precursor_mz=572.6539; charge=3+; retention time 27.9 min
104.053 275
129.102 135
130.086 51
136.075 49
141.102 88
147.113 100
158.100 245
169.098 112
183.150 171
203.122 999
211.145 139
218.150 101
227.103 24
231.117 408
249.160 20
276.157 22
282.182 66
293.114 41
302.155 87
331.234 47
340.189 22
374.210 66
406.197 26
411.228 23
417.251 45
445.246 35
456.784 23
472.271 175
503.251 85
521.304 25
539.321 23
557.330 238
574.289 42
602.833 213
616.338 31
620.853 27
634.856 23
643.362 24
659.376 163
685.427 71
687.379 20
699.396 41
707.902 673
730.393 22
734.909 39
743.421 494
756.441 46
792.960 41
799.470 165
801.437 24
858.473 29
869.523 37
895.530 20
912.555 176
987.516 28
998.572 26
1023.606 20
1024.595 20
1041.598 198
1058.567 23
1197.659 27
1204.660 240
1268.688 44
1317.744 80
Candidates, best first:
#1 MVAPLYELNKPEIAK, 99%
PTMs: none | Precursor mass error: +4.1 ppm | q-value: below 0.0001 | Taxon: Methanococcus maripaludis
Ion assignments:
immonium M: 104.053
y1-18: 129.102
y1-17: 130.086
immonium Y: 136.075
AP-28 internal: 141.102
y1: 147.113
AP internal: 169.098
PL-28 internal: 183.150
a2: 203.122
PL internal: 211.145
y2: 218.150
PE internal: 227.103
b2: 231.117
APL internal: 282.182
YE internal: 293.114
b3: 302.155
y3: 331.234
PEI internal: 340.189
PLY internal: 374.210
LYE internal: 406.197
PEIA internal: 411.228
APLY internal: 445.246
y8^2+: 456.784
y12^3+: 472.271
PLYE internal: 503.251
y9^2+: 521.304
y5-18: 539.321
y5: 557.330
y10^2+: 602.833
PLYEL internal: 616.338
y11^2+: 659.376
y6: 685.427
y12-17^2+: 699.396
y12^2+: 707.902
y13-17^2+: 734.909
y13^2+: 743.421
y14^2+: 792.960
y7: 799.470
precursor^2+: 858.473
y8-17: 895.530
y8: 912.555
y9: 1041.598
y10: 1204.660
y11: 1317.744

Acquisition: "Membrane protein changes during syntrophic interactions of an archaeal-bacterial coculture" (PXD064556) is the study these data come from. The study covers Nitratidesulfovibrio vulgaris str. Hildenborough and Methanococcus maripaludis S2. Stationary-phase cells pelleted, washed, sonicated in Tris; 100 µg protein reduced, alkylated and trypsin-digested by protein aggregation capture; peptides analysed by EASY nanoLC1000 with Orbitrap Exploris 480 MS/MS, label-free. Experimental condition: treatment: monoculture; material: whole cells; medium: CCMA medium, anaerobic, 37 °C; time: stationary phase. Digestion: trypsin. Fragmentation was carried out by HCD, with Orbitrap Exploris 480 as the instrument.